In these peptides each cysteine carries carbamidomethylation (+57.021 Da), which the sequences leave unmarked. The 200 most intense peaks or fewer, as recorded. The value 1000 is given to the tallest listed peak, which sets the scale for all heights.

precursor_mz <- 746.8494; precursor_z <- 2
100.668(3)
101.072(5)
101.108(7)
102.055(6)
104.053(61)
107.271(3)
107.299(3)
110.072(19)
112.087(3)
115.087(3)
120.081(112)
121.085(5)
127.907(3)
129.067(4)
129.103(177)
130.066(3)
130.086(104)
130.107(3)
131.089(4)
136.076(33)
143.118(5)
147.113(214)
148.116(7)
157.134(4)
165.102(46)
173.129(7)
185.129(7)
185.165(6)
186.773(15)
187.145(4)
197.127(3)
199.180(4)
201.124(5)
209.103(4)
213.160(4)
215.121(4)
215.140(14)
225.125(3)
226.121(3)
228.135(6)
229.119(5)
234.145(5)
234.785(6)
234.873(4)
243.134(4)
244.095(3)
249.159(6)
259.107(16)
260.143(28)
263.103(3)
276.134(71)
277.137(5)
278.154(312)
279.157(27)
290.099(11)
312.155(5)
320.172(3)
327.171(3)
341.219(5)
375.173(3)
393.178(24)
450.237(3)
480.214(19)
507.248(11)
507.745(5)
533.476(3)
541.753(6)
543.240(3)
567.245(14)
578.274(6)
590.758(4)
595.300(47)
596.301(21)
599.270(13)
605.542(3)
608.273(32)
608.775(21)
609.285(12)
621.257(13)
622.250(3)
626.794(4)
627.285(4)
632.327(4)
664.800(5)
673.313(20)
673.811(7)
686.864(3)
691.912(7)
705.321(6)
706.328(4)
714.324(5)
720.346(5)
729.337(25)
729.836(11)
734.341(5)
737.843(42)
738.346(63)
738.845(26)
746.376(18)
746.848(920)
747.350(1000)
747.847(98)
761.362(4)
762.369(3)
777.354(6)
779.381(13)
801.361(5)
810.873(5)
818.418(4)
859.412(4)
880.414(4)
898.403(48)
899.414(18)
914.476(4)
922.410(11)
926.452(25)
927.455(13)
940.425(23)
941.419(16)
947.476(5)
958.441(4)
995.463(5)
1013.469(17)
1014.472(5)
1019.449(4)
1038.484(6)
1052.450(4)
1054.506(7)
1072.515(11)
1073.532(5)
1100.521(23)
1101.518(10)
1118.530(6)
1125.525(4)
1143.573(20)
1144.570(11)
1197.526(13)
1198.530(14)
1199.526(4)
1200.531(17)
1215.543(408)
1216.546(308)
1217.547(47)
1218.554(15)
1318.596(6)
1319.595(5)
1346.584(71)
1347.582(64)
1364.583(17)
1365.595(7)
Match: FQYRPSFSSDMK (99%)
Protein: Liver carboxylesterase 1 (CES1, P23141)
Organism: Homo sapiens
Stretches of unproven order: P5-S6
Interpreted peaks:
101.072: Imm-Q
101.108: Imm-K
104.053: Imm-M
112.087: Imm-R-NH3
120.081: Imm-F
121.085: Imm-F 13C
129.103: y1-H2O
130.086: y1-NH3
130.107: y1-H2O 13C
131.089: y1-NH3 13C
136.076: Imm-Y
147.113: y1
148.116: y1 13C
259.107: b2-NH3
260.143: y2-H2O
276.134: b2
277.137: b2 13C
278.154: y2
279.157: y2 13C
290.099: internal SSD
320.172: internal YR
375.173: y3-H2O
393.178: y3
480.214: y4
507.248: b8 2+
507.745: b8 2+ 13C
541.753: b9-H2O 2+
567.245: y5
578.274: b4-NH3
595.300: b4
596.301: b4 13C
599.270: b10-H2O 2+
608.273: b10 2+
608.775: b10 2+ 13C
609.285: y10 2+
673.313: y11 2+
673.811: y11 2+ 13C
737.843: parent-H2O 2+
738.346: parent-H2O 2+ 13C
738.845: parent-H2O 2+ 13C2
746.848: parent 2+
747.350: parent 2+ 13C
747.847: parent 2+ 13C2
779.381: b6
898.403: y8
899.414: y8 13C
926.452: b7
927.455: b7 13C
995.463: b8-H2O
1054.506: y9
1072.515: a9
1100.521: b9
1101.518: b9 13C
1197.526: b10-H2O
1198.530: b10-NH3
1199.526: b10-NH3 13C
1200.531: y10-NH3
1215.543: b10
1216.546: b10 13C
1217.547: b10 13C2
1218.554: b10 13C3
1318.596: a11
1319.595: a11 13C
1346.584: b11
1347.582: b11 13C

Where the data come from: The sample was prepared from Homo sapiens. Experimental condition: method: Q Exactive, LC-MS/MS. Fragmentation was done with HCD.